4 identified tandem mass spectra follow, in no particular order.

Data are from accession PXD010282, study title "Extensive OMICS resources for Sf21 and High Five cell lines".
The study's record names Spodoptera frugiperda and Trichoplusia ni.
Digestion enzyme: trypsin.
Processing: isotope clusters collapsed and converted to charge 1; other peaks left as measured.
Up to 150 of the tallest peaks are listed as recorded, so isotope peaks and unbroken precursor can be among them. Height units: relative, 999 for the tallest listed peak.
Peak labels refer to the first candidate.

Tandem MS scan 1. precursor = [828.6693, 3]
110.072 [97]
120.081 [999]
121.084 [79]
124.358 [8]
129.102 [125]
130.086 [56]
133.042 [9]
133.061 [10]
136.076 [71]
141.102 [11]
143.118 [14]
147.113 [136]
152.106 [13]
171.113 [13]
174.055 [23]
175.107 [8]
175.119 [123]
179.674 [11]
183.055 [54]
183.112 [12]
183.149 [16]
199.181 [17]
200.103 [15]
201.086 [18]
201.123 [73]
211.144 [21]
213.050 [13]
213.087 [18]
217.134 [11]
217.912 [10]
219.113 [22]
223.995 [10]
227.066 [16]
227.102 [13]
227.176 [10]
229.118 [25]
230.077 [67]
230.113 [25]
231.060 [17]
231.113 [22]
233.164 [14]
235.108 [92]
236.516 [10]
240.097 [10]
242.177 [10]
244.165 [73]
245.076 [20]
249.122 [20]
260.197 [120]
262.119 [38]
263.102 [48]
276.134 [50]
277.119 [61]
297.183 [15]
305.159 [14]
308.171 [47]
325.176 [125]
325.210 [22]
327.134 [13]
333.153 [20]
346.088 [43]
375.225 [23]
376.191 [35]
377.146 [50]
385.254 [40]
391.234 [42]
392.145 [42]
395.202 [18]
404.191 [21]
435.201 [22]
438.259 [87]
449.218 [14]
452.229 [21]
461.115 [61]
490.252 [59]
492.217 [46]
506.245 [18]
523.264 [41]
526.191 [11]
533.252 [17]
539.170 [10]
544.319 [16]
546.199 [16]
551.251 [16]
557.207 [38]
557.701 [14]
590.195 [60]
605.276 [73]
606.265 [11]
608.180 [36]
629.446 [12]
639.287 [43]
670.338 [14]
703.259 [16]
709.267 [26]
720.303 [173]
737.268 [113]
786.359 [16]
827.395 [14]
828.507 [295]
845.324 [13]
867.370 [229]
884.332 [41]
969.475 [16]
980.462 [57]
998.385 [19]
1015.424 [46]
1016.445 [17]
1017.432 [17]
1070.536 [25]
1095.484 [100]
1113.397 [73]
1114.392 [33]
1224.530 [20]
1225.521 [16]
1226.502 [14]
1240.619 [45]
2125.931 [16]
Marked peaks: 147.113 (y1 +K), 260.197 (y2 +L), 375.225 (y3 +D), 490.252 (y4 +D), 605.276 (y5 +D), 720.303 (y6 +D), 867.370 (y7 +F), 980.462 (y8 +L), 1095.484 (y9 +D), 1224.530 (y10 +E), 171.113 (b2 +AV), 308.171 (b3 +H), 590.195 (b5 +S(ph)D), 737.268 (b6 +F), 884.332 (b7 +F), 998.385 (b8 +N), 1113.397 (b9 +D), 557.207 (b9 2+), 129.102 (y1-H2O), 130.086 (y1-NH3), 492.217 (b5-H3PO4), 639.287 (b6-H3PO4), 786.359 (b7-H3PO4), 1015.424 (b9-H3PO4), 143.118 (a2), 709.267 (a6), 201.123 (internal DL-CO), 227.066 (internal ED-H2O), 229.118 (internal DL), 230.077 (internal ND), 231.060 (internal DD), 235.108 (internal DF-CO), 245.076 (internal ED), 249.122 (internal FE-CO), 262.119 (internal FN), 263.102 (internal DF), 277.119 (internal FE), 346.088 (internal DDD), 377.146 (internal FND), 392.145 (internal DFE), 461.115 (internal DDDD), 110.072 (imm H), 120.081 (imm F), 121.084 (imm F 13C), 1114.392 (b9 13C)
Possible peptides:
1. AVHS(ph)DFFNDFEDLFDDDDLK: 90%
Protein: COP9 signalosome complex subunit 9 (LOC118273427, A0A2H1WMG9) | Organism: Spodoptera frugiperda

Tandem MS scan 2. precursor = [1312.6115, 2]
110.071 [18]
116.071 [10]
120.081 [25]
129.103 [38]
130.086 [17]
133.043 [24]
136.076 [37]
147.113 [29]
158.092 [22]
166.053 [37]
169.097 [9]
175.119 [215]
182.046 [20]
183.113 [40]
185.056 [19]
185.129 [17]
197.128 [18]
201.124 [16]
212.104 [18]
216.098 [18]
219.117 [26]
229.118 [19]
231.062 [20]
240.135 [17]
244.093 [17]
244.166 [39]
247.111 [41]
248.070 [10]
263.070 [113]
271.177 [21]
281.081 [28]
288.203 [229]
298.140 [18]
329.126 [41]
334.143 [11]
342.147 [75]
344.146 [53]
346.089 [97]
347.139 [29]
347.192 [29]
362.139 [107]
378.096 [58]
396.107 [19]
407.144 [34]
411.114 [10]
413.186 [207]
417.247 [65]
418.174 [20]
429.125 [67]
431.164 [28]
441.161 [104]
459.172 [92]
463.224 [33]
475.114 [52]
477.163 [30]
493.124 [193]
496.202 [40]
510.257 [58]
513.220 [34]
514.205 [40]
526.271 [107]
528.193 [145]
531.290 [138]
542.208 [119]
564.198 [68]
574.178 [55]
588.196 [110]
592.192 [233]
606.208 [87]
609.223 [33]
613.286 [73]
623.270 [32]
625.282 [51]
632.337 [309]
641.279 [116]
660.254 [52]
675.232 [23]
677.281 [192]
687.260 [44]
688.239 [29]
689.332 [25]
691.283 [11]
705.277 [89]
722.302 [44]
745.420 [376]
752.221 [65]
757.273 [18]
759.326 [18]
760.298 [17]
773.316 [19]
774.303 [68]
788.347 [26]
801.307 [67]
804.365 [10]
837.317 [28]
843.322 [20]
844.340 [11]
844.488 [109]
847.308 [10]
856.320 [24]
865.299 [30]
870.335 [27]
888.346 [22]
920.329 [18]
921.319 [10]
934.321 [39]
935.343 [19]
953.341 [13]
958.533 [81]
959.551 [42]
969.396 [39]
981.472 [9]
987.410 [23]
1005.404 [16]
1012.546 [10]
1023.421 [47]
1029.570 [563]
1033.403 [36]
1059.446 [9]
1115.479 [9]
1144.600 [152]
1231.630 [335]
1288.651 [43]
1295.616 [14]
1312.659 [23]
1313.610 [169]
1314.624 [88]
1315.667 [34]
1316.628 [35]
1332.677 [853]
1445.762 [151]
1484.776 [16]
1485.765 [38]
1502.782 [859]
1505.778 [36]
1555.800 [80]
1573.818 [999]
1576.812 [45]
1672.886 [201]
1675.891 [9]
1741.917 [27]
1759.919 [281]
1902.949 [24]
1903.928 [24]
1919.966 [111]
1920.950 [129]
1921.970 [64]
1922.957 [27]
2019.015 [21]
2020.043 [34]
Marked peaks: 175.119 (y1 +R), 288.203 (y2 +L), 417.247 (y3 +E), 531.290 (y4 +N), 632.337 (y5 +T), 745.420 (y6 +L), 844.488 (y7 +V), 958.533 (y8 +N), 1029.570 (y9 +A), 1144.600 (y10 +D), 1231.630 (y11 +S), 1332.677 (y12 +T), 1445.762 (y13 +I), 1502.782 (y14 +G), 1573.818 (y15 +A), 1672.886 (y16 +V), 1759.919 (y17 +S), 1919.966 (y18 +C(cam)), 2019.015 (y19 +V), 229.118 (b2 +LN(deam)), 344.146 (b3 +D), 459.172 (b4 +D), 606.208 (b5 +M(ox)), 705.277 (b6 +V), 865.299 (b7 +C(cam)), 158.092 (y1-NH3), 271.177 (y2-NH3), 1012.546 (y9-NH3), 1484.776 (y14-H2O), 1485.765 (y14-NH3), 1555.800 (y15-H2O), 1741.917 (y17-H2O), 441.161 (b4-H2O), 542.208 (b5-CH4SO), 588.196 (b5-H2O), 641.279 (b6-CH4SO), 687.260 (b6-H2O), 801.307 (b7-CH4SO), 888.346 (b8-CH4SO), 934.321 (b8-H2O), 987.410 (b9-CH4SO), 1033.403 (b9-H2O), 201.124 (a2), 677.281 (a6), 837.317 (a7), 216.098 (internal TN), 219.117 (internal M(ox)V-CO), 231.062 (internal N(deam)D), 244.093 (internal NE), 247.111 (internal M(ox)V), 248.070 (internal C(cam)S), 263.070 (internal DM(ox)), 329.126 (internal VC(cam)S-H2O), 346.089 (internal N(deam)DD), 347.139 (internal VC(cam)S), 362.139 (internal DM(ox)V), 378.096 (internal DDM(ox)), 407.144 (internal M(ox)VC(cam)), 418.174 (internal C(cam)SVA), 477.163 (internal DDM(ox)V), 493.124 (internal N(deam)DDM(ox)), 133.043 (imm C(cam))
Possible peptides:
1. LN(deam)DDM(ox)VC(cam)SVAGITSDANVLTNELR: 95%

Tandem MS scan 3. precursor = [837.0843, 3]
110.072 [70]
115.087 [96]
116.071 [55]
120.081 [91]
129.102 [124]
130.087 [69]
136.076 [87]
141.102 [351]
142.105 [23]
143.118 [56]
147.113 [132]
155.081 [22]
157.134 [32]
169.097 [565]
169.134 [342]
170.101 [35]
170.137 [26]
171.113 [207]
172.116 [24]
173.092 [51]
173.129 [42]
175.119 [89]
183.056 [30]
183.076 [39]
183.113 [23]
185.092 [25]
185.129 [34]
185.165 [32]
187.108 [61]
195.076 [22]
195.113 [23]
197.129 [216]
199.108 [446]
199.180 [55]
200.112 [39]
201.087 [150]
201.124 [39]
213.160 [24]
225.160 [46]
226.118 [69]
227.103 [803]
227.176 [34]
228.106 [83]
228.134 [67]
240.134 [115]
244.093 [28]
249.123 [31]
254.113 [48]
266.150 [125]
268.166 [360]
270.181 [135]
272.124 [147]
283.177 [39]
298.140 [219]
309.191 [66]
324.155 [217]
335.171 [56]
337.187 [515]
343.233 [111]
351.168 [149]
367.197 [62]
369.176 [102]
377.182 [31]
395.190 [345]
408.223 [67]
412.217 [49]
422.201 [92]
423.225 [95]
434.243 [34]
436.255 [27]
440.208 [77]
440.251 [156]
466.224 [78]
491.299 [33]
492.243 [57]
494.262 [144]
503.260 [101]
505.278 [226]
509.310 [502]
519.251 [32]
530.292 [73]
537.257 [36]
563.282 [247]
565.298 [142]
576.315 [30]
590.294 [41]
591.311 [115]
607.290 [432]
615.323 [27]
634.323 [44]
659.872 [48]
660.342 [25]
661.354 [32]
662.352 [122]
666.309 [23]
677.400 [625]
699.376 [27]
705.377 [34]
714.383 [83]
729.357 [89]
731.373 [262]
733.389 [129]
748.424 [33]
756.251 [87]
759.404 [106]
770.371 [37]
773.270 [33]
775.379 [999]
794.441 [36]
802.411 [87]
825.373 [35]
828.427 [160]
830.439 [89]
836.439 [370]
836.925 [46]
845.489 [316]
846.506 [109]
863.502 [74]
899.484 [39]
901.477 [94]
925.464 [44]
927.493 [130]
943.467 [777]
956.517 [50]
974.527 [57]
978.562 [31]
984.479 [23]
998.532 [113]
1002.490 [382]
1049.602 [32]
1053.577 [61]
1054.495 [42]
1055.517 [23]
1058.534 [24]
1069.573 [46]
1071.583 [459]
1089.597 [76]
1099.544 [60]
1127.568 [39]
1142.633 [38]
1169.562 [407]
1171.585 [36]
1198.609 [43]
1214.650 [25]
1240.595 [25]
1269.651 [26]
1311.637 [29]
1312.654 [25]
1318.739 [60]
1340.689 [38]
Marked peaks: 147.113 (y1 +K), 343.233 (y3 +PV), 607.290 (y5 +PS(ph)), 775.379 (y7 +PA), 943.467 (y9 +PA), 1169.562 (y11 +PE), 1240.595 (y12 +A), 1311.637 (y13 +A), 201.087 (b2 +EA), 272.124 (b3 +A), 369.176 (b4 +P), 1002.490 (b11), 1099.544 (b12 +P), 1198.609 (b13 +V), 1269.651 (b14 +A), 1340.689 (b15 +A), 129.102 (y1-H2O), 130.087 (y1-NH3), 509.310 (y5-H3PO4), 677.400 (y7-H3PO4), 845.489 (y9-H3PO4), 974.527 (y10-H3PO4), 1054.495 (y10-H2O), 1071.583 (y11-H3PO4), 183.076 (b2-H2O), 254.113 (b3-H2O), 351.168 (b4-H2O), 422.201 (b5-H2O), 590.294 (b7-H2O), 984.479 (b11-H2O), 173.092 (a2), 240.134 (internal AAP), 266.150 (internal PAP), 268.166 (internal PVA), 298.140 (internal APE), 324.155 (internal PEP), 337.187 (internal APAP), 395.190 (internal PAPE), 423.225 (internal PEPV), 434.243 (internal PAPAP), 436.255 (internal PVAAP), 492.243 (internal PAPEP), 494.262 (internal PEPVA), 505.278 (internal PAPAPA), 563.282 (internal PAPAPE), 565.298 (internal PEPVAA), 591.311 (internal PAPEPV)
Possible peptides:
1. EAAPAPAPAPEPVAAPEPAPAPS(ph)PVK: 98%

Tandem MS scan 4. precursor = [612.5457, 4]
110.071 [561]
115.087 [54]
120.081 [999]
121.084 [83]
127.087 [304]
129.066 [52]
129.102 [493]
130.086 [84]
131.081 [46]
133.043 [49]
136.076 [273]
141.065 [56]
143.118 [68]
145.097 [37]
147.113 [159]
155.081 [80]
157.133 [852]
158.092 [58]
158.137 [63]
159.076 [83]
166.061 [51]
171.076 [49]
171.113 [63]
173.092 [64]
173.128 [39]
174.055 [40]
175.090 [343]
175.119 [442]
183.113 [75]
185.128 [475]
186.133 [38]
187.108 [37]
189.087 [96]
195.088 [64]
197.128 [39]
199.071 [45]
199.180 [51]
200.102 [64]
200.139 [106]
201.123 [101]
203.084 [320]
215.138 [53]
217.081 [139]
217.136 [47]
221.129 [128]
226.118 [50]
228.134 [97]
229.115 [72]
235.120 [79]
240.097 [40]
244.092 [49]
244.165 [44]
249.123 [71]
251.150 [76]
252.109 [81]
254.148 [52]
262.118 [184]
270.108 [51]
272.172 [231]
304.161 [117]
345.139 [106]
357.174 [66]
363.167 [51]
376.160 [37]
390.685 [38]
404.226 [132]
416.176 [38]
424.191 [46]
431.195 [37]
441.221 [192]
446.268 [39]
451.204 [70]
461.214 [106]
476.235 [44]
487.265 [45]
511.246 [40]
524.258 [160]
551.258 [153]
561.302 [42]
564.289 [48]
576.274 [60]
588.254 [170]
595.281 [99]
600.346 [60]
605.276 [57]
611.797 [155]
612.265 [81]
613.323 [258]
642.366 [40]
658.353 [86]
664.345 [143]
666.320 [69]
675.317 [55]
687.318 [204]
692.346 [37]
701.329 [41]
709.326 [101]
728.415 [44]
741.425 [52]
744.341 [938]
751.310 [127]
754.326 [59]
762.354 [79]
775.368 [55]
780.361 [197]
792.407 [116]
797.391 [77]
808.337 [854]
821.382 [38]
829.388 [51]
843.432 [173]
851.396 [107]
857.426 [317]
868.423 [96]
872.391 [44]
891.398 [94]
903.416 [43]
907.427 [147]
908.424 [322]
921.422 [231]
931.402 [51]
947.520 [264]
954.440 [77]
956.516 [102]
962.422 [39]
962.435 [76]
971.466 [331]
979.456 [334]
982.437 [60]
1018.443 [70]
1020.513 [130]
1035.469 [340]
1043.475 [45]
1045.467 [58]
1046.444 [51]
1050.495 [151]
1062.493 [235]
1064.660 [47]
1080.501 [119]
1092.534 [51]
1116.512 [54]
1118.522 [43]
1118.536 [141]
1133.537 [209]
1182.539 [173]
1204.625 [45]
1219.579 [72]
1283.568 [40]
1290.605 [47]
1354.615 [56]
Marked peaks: 175.119 (y1 +R), 304.161 (y2 +E), 441.221 (y3 +H), 588.254 (y4 +M(ox)), 751.310 (y5 +Y), 376.160 (y5 2+), 808.337 (y6 +G), 921.422 (y7 +L), 461.214 (y7 2+), 1035.469 (y8 +N), 1182.539 (y9 +F), 1283.568 (y10 +T), 1354.615 (y11 +A), 185.128 (b2 +IA), 1092.534 (b10), 158.092 (y1-NH3), 424.191 (y3-NH3), 524.258 (y4-CH4SO), 687.318 (y5-CH4SO), 744.341 (y6-CH4SO), 857.426 (y7-CH4SO), 903.416 (y7-H2O), 971.466 (y8-CH4SO), 1018.443 (y8-NH3), 1118.536 (y9-CH4SO), 1219.579 (y10-CH4SO), 254.148 (b3-H2O), 511.246 (b5-H2O), 157.133 (a2), 244.165 (a3), 345.139 (internal SEQ), 363.167 (internal TFN), 416.176 (internal ASEQ), 451.204 (internal HNAQ), 110.071 (imm H), 120.081 (imm F), 136.076 (imm Y), 121.084 (imm F 13C), 158.137 (a2 13C), 186.133 (b2 13C)
Possible peptides:
1. IASEQLHNAQATFNLGYM(ox)HER isolated at M+1: 99%